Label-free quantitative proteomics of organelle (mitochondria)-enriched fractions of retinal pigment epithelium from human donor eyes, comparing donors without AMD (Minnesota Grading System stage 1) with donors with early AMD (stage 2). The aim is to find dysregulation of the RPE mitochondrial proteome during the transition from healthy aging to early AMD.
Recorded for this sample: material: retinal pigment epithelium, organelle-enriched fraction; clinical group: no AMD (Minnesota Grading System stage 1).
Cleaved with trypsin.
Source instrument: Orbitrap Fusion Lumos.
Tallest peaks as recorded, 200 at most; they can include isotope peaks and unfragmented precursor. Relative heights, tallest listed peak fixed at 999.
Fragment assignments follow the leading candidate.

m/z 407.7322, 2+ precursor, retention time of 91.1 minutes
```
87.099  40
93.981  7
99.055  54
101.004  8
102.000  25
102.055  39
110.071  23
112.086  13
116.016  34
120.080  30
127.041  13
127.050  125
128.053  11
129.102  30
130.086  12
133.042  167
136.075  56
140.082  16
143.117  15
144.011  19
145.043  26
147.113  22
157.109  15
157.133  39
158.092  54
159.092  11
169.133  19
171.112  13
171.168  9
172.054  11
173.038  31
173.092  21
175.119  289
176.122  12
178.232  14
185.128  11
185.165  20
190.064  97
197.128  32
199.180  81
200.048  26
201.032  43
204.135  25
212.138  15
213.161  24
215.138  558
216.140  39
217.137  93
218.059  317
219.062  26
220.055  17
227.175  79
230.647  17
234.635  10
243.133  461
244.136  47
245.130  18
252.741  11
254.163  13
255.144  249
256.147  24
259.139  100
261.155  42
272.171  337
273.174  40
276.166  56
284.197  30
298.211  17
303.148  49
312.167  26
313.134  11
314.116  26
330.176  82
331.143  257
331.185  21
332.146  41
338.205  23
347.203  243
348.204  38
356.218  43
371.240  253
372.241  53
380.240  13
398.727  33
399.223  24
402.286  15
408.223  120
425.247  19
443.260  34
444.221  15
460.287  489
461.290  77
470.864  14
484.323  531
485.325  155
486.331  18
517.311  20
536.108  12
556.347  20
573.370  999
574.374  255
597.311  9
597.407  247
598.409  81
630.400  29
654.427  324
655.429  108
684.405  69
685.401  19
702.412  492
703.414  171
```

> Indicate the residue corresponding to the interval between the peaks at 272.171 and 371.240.
Gap: 99.069 | Match: valine (V) | Residue mass: 99.068

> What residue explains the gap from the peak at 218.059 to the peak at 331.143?
Spacing 113.084 -> leucine or isoleucine (L/I), residue mass 113.084.

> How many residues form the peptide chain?
Residue count: 7.

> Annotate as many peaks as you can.
175.119 (y1 +R) | 272.171 (y2 +P) | 371.240 (y3 +V) | 484.323 (y4 +L) | 597.407 (y5 +L) | 654.427 (y6 +G) | 218.059 (b2 +C(cam)G) | 331.143 (b3 +L) | 157.109 (y1-H2O) | 158.092 (y1-NH3) | 254.163 (y2-H2O) | 255.144 (y2-NH3) | 200.048 (b2-H2O) | 313.134 (b3-H2O) | 133.042 (a1) | 190.064 (a2) | 303.148 (a3) | 398.727 (prec-H2O 2+) | 399.223 (prec-NH3 2+) | 284.197 (int(GLL)) | 112.086 (R-NH3 immonium) | 176.122 (y1 isotope) | 219.062 (b2 isotope) | 256.147 (y2-NH3 isotope) | 273.174 (y2 isotope) | 332.146 (b3 isotope) | 372.241 (y3 isotope) | 485.325 (y4 isotope) | 486.331 (y4 2nd isotope) | 598.409 (y5 isotope) | 655.429 (y6 isotope)

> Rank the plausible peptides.
C(cam)GLLVPR
Estimated confidence: 99%

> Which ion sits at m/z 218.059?
Peak m/z 218.059 -> b2: the first 2 residues (CG), charge 1+.

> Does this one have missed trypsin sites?
None present.

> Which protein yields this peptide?
Membrane frizzled-related protein (MFRP, Q9BY79), residues 521 to 527.

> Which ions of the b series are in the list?
b2 and b3.